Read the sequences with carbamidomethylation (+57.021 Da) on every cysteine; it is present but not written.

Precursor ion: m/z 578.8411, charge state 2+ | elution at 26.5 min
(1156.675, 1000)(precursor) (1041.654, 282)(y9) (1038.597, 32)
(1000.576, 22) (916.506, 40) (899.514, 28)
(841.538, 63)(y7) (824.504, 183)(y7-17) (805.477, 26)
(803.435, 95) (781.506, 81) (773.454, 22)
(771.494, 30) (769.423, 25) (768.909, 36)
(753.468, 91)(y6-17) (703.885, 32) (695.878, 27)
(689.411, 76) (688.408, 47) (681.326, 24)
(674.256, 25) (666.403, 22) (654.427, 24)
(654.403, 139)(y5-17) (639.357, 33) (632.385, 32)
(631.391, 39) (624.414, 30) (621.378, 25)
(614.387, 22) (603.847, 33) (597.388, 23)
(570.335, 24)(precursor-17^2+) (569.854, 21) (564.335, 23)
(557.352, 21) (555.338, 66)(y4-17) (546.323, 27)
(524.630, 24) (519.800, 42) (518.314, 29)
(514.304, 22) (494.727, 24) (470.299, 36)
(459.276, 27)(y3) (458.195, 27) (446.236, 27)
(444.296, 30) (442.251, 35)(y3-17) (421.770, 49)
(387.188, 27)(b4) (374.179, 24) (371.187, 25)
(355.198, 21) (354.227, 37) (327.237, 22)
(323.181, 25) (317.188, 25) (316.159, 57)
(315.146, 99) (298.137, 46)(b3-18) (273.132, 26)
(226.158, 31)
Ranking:
1) DSLAVVLQRR | 0.80

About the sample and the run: Species listed for the study: Saccharomyces cerevisiae and Escherichia coli str. K-12 substr. W3110. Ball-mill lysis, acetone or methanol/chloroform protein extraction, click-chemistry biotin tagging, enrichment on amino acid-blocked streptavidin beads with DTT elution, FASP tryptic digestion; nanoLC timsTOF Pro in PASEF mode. Proteolysis was carried out with trypsin. MS instrument: Bruker Daltonics timsTOF series.